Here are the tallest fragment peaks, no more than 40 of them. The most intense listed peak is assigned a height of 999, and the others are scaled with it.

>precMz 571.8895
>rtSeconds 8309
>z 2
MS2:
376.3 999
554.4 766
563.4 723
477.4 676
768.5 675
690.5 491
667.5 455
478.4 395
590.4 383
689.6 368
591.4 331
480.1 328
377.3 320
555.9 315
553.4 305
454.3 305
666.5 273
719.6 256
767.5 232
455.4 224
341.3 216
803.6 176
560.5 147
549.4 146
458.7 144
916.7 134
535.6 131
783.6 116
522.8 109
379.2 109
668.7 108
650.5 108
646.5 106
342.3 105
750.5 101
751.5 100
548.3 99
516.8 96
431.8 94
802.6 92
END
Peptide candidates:
1. NILIVLTK[TMT6plex], probability 99%
Modified residues: a TMT 6/10/11-plex tag on K8
Mass error: +0.6 ppm
Bond coverage: 5 of 7
Protein: THO complex subunit 2 (THOC2, Q8NI27)
Peak annotations:
  376.3 y(1)
  477.4 y(2)
  590.4 y(3)
  689.6 y(4)
  377.3 y(1) iso1
  553.4 b(5)
  454.3 b(4)
  666.5 b(6)
  767.5 b(7)
  341.3 b(3)
  750.5 b(7)-NH3
  802.6 y(5)

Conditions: This one is from Homo sapiens. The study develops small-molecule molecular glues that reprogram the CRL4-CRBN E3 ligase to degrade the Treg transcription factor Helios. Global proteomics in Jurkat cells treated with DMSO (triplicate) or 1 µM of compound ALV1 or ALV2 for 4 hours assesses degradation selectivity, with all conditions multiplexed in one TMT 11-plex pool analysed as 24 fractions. Experimental condition: run type: fraction series; strain: Jurkat; material: cells; health: T-cell acute lymphoblastic leukemia cell line; time: 4 hours; tmt channels: vehicle (DMSO) x3, ALV1 1 µM, ALV2 1 µM; fraction: 15. Protease: trypsin. Which instrument and fragmentation? Orbitrap Fusion Lumos and CID. Expect fragment mass errors of up to 0.5 m/z.